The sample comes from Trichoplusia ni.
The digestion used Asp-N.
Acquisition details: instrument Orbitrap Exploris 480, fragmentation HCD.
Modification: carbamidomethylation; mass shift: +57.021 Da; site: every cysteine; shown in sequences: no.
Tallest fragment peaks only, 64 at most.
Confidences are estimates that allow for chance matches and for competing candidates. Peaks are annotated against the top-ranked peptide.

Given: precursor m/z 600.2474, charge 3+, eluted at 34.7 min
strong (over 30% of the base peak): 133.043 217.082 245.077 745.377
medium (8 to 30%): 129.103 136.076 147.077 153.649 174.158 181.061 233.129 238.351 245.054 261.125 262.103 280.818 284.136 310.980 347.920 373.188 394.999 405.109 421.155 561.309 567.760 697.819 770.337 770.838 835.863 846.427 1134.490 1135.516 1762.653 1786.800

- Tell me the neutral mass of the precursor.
  A neutral mass of 1797.720 Da follows from (m/z − 1.00728) × 3.

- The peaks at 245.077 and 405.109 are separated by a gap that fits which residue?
  The observed gap, 160.032, agrees with the residue mass of cysteine (C) with carbamidomethylation, 160.031.

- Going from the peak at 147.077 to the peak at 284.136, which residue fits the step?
  They sit 137.059 apart, and that matches histidine (H) (residue mass 137.059).

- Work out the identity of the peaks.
  133.043 = imm C(cam); 136.076 = imm Y; 147.077 = y1; 217.082 = a2; 233.129 = internal PY-CO; 245.077 = b2; 261.125 = internal PY; 284.136 = y2; 373.188 = y6^2; 405.109 = b3; 421.155 = internal CPY; 567.760 = y9^2; 697.819 = y11^2; 745.377 = y6; 846.427 = y7

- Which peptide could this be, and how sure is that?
  DECPYCQTPVQHHQ
Probability: 0.99

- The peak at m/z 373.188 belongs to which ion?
  Ion: y6^2. m/z: 373.188. Corresponds to the last 6 residues (PVQHHQ), charge 2+.

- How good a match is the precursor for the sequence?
  Calc. m/z 600.2472, error +0.3 ppm.

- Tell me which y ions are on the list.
  y1, y2, y6, y7, y9 and y11.